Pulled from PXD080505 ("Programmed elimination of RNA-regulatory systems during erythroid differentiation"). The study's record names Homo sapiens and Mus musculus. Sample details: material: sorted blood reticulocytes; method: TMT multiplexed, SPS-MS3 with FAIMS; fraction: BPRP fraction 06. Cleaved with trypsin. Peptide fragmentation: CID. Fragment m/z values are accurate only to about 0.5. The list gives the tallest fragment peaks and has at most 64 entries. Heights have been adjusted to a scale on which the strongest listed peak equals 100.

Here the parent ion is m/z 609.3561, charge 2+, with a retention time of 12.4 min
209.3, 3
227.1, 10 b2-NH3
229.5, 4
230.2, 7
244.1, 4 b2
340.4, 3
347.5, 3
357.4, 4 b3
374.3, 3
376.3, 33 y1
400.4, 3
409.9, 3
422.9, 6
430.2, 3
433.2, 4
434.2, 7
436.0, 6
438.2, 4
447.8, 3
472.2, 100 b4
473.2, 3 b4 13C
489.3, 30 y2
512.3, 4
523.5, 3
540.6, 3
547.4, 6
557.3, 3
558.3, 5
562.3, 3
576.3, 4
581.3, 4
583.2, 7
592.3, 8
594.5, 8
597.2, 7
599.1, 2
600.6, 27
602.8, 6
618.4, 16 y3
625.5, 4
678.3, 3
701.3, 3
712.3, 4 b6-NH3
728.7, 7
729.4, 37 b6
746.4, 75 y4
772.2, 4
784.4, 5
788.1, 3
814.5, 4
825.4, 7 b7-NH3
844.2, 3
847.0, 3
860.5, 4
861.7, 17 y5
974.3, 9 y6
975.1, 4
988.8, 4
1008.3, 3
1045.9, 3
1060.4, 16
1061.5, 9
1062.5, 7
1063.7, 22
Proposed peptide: SRLDQELK(tmt) (0.99)
Mods: a TMT 6/10/11-plex tag on K8; Chemical formula: C49[13C]4H93N14[15N]O17; Monoisotopic mass: 1216.6978 Da; Mass error: -0.2 ppm; Bonds covered: 6 of 7; Measured neutral mass: 1216.698 Da; Stretches of unproven order: S1-R2